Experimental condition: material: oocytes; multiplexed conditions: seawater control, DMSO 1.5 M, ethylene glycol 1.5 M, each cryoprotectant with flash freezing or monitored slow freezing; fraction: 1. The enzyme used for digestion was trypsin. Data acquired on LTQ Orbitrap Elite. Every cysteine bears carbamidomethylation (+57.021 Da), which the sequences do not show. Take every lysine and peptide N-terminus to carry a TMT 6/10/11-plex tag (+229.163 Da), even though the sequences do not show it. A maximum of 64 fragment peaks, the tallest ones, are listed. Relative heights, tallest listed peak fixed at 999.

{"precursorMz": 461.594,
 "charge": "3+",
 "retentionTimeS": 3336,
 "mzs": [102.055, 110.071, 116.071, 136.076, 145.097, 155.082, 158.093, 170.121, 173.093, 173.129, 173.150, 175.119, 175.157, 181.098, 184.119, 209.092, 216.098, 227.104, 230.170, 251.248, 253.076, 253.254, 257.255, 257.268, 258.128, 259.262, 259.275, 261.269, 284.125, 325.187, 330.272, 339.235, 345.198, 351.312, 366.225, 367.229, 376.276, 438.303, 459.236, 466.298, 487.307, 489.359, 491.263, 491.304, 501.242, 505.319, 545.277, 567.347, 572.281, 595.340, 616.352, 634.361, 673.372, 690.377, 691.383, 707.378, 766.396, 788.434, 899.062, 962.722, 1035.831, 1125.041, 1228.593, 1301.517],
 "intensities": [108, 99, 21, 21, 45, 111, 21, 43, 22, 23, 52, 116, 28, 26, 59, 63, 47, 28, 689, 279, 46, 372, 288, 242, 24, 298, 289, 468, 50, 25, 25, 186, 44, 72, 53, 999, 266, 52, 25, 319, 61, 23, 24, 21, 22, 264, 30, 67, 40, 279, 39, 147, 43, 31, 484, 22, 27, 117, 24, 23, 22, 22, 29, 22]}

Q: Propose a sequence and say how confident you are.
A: HVEPGEEK, very high, 99%

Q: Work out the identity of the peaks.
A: 102.055 (Imm-E) | 110.071 (Imm-H) | 155.082 (PG internal) | 184.119 (b1++) | 209.092 (EP-H2O internal) | 227.104 (EP internal) | 230.170 (cleaved tag) | 284.125 (EPG internal) | 339.235 (a1) | 367.229 (b1) | 376.276 (y1) | 438.303 (a2) | 466.298 (b2) | 487.307 (y2-H2O) | 505.319 (y2) | 567.347 (a3) | 595.340 (b3) | 616.352 (y3-H2O) | 634.361 (y3) | 673.372 (y4-H2O) | 691.383 (y4) | 788.434 (y5)

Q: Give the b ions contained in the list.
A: b1, b2 and b3.

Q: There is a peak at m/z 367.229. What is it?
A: m/z 367.229 is assigned as b1, that is, the first residue (H), charge 1+.

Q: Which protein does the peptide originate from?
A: ATP-binding cassette, subfamily G (WHITE), member 2 (MGAL_10B007775, A0A8B6DS38), residues 301 to 308.